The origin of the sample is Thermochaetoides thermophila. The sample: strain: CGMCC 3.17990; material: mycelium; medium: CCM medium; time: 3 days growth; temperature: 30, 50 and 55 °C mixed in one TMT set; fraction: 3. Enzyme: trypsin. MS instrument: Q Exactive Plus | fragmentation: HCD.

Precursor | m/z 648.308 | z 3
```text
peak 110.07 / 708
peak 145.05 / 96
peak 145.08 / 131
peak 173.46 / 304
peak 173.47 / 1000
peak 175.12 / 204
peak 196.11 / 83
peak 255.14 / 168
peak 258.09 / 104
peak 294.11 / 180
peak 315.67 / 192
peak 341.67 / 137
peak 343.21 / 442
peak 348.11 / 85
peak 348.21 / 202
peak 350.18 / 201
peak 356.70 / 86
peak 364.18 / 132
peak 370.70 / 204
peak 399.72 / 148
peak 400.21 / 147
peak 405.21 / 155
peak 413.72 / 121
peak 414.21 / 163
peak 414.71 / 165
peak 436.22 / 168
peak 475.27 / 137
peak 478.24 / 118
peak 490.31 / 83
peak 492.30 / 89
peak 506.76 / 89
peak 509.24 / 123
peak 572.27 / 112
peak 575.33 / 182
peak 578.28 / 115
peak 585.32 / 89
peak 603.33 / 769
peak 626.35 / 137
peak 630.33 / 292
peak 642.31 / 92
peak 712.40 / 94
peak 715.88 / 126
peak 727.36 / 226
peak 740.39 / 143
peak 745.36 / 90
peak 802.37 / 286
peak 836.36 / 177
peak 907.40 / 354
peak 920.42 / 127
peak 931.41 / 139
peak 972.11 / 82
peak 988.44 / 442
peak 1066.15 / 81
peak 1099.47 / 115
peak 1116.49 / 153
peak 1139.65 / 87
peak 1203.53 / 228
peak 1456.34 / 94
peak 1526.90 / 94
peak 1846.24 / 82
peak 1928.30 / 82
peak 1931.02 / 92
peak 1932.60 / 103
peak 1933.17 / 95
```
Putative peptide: [TMT6plex]-ASSQHSQGEGDATDAPR 99%
Elemental formula: C74[13C]4H124N25[15N]O32 | Calculated monoisotopic mass: 1941.8980 Da | Share of listed intensity explained: 46% | Backbone bonds with an ion: 10 of 16 | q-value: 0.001 | From protein: Putative phosphoinositide binding protein (CTHT_0051170, G0SDB4) | Residues: 810-826 | Species: Chaetomium thermophilum | Neutral mass: 1941.902 Da
Labelled peaks:
m/z 175.12: y(1)
m/z 343.21: y(3)
m/z 745.36: y(7)
m/z 802.37: y(8)
m/z 931.41: y(9)
m/z 988.44: y(10)
m/z 1116.49: y(11)
m/z 1203.53: y(12)
m/z 475.27: b(3)
m/z 603.33: b(4)
m/z 740.39: b(5)
m/z 370.70: b(5)^2
m/z 414.21: b(6)^2
m/z 478.24: b(7)^2
m/z 506.76: b(8)^2
m/z 255.14: y(2)-NH3
m/z 1099.47: y(11)-NH3
m/z 585.32: b(4)-H2O
m/z 405.21: b(6)-H2O^2
m/z 575.33: a(4)
m/z 712.40: a(5)
m/z 642.31: precursor-H2O^3
m/z 110.07: imm(H)
m/z 414.71: b(6)^2 13C